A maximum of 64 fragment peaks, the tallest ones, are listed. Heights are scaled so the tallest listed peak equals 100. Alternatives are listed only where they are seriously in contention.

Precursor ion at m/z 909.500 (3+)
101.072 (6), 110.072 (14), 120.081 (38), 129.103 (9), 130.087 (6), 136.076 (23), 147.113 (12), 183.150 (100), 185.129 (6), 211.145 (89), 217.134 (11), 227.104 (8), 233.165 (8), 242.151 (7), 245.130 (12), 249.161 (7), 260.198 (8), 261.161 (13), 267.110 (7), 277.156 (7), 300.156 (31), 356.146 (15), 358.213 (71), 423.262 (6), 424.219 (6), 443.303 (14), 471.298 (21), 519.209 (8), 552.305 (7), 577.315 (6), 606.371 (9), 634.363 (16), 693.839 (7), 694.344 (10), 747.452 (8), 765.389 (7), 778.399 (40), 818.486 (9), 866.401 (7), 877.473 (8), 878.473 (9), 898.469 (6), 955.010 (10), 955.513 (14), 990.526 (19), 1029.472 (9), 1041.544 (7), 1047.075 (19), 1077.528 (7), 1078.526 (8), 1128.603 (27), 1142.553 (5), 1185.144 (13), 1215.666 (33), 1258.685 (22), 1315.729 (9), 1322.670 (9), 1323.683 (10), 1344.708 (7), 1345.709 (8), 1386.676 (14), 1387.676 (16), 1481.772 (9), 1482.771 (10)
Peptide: PLFLYLALQSVHEPLQVPEEYLK (confidence 99%)
Mods: none
Elemental formula: C131H200N28O35
Intensity explained: 81%
Precursor neutral mass: 2725.478 Da
Order not fixed by the main ion series: P1-L2, Q9-V11, P14-Q16, P18-E19
Matched peaks:
101.072  imm(Q)
110.072  imm(H)
120.081  imm(F)
129.103  y1-H2O
130.087  y1-NH3
136.076  imm(Y)
147.113  y1
183.150  a2
185.129  internal-LA
211.145  b2
227.104  internal-EP
233.165  internal-LF-CO
242.151  internal-LQ
249.161  internal-LY-CO
260.198  y2
261.161  internal-LF
267.110  internal-HE
277.156  internal-LY
356.146  internal-PEE
358.213  b3
423.262  y3
443.303  a4
471.298  b4
519.209  internal-PEEY
552.305  y4
606.371  a5
634.363  b5
747.452  b6
778.399  y6
818.486  b7
877.473  y7
878.473  y7 13C
898.469  y15 2+
955.010  y16 2+
955.513  y16 2+ 13C
990.526  y17 2+
1047.075  y18 2+
1128.603  y19 2+
1185.144  y20 2+
1215.666  y10
1258.685  y21 2+
1344.708  y11
1345.709  y11 13C
1481.772  y12
1482.771  y12 13C

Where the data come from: Sample source (organism): Homo sapiens. The sample: material: cells; extract: HLA class I bound peptides (immunoprecipitation); fraction: SCX fraction 3. Peptide fragmentation: HCD.